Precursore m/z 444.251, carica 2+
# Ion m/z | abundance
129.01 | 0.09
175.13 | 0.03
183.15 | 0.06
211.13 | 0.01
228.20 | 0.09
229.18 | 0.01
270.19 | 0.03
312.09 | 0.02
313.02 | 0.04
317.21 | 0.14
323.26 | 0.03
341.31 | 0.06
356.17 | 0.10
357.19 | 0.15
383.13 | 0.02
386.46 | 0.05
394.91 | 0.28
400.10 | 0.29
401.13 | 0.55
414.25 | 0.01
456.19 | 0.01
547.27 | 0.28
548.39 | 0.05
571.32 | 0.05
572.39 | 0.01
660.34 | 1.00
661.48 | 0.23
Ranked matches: {"VKIDDAAR": "99%"}
Mods: none | Formula: C37H66N12O13 | Monoisotopic mass: 886.4872 Da | Bond coverage: 5 of 7 | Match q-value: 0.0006 | Protein match: DNA topoisomerase 4 subunit B (parE, Q59192) | Location: 602-609 | Protein's organism: Bacillus subtilis | Observed mass: 886.487 Da
Matched peaks: 660.34 [y6], 394.91 [y7++], 547.27 [y5], 661.48 [y6 M+1], 357.19 [b7++], 317.21 [y3], 228.20 [b2], 341.31 [b3], 571.32 [b5], 548.39 [y5 M+1], 323.26 [b3-H2O], 175.13 [y1], 211.13 [b2-NH3], 414.25 [y4-H2O], 572.39 [b5 M+1]

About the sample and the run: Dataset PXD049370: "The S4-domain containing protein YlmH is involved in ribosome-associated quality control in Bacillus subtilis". The sample is from Bacillus subtilis subsp. subtilis str. 168. Recorded for this sample: strain: 168; material: cells; medium: LB; extract: anti-FLAG affinity pull-down, in-gel tryptic digest. Protease for the digest: trypsin. The instrument in this experiment was Q Exactive Plus. Fragments were measured at unit resolution, so match them within 0.5 m/z.